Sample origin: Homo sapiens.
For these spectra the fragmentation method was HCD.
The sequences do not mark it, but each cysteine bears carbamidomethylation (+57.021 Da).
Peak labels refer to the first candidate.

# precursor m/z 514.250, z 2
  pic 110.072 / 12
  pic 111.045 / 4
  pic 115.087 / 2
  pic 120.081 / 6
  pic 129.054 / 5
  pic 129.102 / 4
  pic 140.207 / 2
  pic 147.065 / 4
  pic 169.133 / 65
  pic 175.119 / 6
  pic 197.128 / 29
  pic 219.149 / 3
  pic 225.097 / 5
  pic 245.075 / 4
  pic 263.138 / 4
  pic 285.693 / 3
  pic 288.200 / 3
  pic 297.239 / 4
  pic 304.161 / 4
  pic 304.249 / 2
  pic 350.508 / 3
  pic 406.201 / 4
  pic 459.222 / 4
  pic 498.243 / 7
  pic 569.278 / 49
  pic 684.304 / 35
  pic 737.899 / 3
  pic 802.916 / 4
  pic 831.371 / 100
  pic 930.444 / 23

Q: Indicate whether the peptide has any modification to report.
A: No modifications to list.

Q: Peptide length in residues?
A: The peptide is 9 residues long.

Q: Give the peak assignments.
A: 175.119: y1+ +R, 304.161: y2+ +E, 498.243: y4+ +GH, 569.278: y5+ +A, 684.304: y6+ +D, 831.371: y7+ +F, 930.444: y8+ +V, 197.128: b2+ +PV, 459.222: b4+ +FD, 169.133: a2+, 110.072: immonium H, 120.081: immonium F

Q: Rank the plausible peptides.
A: PVFDAGHER [0.99]

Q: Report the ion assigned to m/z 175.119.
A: For m/z 175.119, the assignment is y1+: the last residue (R), charge 1+.

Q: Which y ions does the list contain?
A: y1, y2, y4, y5, y6, y7 and y8.